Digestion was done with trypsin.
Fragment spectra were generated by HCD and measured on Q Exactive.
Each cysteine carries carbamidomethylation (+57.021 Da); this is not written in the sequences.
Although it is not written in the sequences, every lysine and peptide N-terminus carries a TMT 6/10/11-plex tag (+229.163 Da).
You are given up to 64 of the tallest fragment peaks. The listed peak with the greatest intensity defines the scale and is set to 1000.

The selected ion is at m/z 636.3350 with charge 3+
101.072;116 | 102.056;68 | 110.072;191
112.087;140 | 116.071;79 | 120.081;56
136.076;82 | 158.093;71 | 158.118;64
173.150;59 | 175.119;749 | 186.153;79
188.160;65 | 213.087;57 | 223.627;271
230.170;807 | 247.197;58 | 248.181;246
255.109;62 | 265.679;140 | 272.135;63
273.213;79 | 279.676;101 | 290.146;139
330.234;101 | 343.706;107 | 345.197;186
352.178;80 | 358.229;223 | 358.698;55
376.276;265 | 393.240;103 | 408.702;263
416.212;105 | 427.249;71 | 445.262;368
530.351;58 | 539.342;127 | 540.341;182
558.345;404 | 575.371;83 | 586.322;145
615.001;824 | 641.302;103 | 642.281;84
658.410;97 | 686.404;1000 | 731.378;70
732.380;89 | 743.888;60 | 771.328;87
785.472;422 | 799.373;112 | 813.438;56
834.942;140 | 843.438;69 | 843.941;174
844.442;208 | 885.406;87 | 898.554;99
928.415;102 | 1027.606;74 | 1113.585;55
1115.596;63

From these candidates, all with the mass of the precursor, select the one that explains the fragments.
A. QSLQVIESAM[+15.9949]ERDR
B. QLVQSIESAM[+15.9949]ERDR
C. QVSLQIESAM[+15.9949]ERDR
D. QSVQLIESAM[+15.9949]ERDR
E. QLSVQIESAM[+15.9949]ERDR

A - QSLQVIESAM[+15.9949]ERDR. Counting the matched b and y ions gives 10 for A, 7 for B, 7 for C, 8 for D and 8 for E.

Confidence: 0.99
Peaks accounted for:
101.07 → imm(Q)
102.06 → imm(E)
112.09 → imm(R-NH3)
158.09 → y1-NH3
175.12 → y1
223.63 → y3^2
230.17 → cleaved tag
272.14 → y2-H2O
290.15 → y2
330.23 → a1
358.23 → b1
427.25 → b2-H2O
445.26 → b2
530.35 → a3
558.35 → b3
615.00 → p-CH4SO^3
658.41 → a4
686.40 → b4
785.47 → b5
898.55 → b6
1027.61 → b7